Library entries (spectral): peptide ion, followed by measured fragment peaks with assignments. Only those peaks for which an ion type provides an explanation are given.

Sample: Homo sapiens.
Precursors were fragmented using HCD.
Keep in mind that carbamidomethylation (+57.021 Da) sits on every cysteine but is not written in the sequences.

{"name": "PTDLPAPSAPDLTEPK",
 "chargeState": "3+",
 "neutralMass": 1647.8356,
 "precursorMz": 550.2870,
 "msms": [[102.055, 10, "immonium E"], [129.102, 36, "y1-H2O"], [130.087, 11, "y1-NH3"], [147.113, 54, "y1"], [187.107, 15, "y3 2+"], [229.119, 38, "y4-NH3 2+"], [244.166, 100, "y2"], [314.136, 16, "b3"], [399.227, 11, "a4"], [400.215, 84, "y7 2+"], [409.210, 10, "b4-H2O"], [427.221, 61, "b4"], [524.273, 9, "b5"], [527.773, 11, "y10 2+"], [587.338, 13, "y5"], [595.310, 61, "b6"], [702.363, 12, "y6"], [761.378, 12, "b8-H2O"], [799.419, 99, "y7"], [870.444, 27, "y8"], [957.491, 16, "y9"]]}
ID confidence: near certain, 98%

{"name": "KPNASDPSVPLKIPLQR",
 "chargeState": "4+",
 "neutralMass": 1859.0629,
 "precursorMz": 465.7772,
 "msms": [[167.083, 6, "internal PS-H2O"], [175.120, 7, "y1"], [183.150, 29, "internal PL-CO"], [185.093, 3, "internal PS"], [211.145, 15, "internal PL"], [212.105, 3, "internal PN"], [226.156, 4, "b2"], [242.151, 2, "internal LQ"], [242.188, 8, "internal LK"], [257.162, 10, "y4 2+"], [283.141, 3, "internal PNA"], [286.152, 3, "y2-NH3"], [303.180, 6, "y2"], [322.217, 31, "y8 3+"], [339.241, 16, "internal PLK"], [355.275, 3, "internal LKI"], [370.177, 2, "internal PNAS"], [377.752, 9, "y6 2+"], [390.189, 5, "b8-H2O 2+"], [411.237, 4, "b4"], [416.264, 6, "y3"], [452.326, 20, "internal PLKI"], [480.260, 3, "b5-H2O"], [482.822, 68, "y8 2+"], [485.202, 9, "internal PNASD"], [496.292, 5, "y4-NH3"], [498.267, 5, "b5"], [513.318, 100, "y4"], [532.356, 6, "y9 2+"], [575.871, 2, "y10 2+"], [595.287, 7, "b6-H2O"], [613.298, 47, "b6"], [624.404, 4, "y11 2+"], [626.402, 39, "y5"], [710.351, 3, "b7"], [754.498, 45, "y6"], [769.384, 2, "a8"], [779.373, 57, "b8-H2O"], [797.384, 34, "b8"], [867.581, 10, "y7"], [878.438, 2, "b9-H2O"], [896.454, 7, "b9"], [964.636, 7, "y8"]]}
ID confidence: near certain, 99%